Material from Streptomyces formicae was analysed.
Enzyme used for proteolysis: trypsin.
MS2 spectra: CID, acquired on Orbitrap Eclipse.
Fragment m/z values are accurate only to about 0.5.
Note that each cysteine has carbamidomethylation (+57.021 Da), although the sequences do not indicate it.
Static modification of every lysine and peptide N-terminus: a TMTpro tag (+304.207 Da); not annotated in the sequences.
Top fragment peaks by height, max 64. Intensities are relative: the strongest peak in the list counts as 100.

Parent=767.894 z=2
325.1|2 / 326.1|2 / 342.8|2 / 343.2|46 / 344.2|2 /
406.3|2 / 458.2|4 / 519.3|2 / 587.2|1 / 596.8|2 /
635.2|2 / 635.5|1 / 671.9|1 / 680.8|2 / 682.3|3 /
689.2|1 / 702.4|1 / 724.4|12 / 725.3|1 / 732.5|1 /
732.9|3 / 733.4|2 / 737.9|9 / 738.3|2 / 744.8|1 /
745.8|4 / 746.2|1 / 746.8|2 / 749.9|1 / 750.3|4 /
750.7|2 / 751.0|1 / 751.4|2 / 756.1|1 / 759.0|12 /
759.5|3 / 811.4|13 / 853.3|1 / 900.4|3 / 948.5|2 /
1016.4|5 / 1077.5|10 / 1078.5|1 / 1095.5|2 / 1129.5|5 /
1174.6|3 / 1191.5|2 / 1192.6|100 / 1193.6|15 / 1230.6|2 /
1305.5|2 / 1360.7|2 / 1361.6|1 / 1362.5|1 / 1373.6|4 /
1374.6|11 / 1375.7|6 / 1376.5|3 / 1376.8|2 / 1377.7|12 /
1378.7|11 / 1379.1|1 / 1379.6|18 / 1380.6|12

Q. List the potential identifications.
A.
* TLYEHEDPAR, 0.99

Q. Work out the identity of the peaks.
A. 343.2: y(3), 458.2: y(4), 724.4: y(6), 1016.4: y(8), 1129.5: y(9), 406.3: b(1), 682.3: b(3), 811.4: b(4), 948.5: b(5), 1077.5: b(6), 1192.6: b(7), 596.8: b(7)++, 1360.7: b(9), 325.1: y(3)-H2O, 1174.6: b(7)-H2O, 759.0: parent-H2O++, 725.3: y(6) isotope, 1078.5: b(6) isotope, 1193.6: b(7) isotope, 1361.6: b(9) isotope

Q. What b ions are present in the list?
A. b1, b3, b4, b5, b6, b7 and b9.

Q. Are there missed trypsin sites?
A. No, none.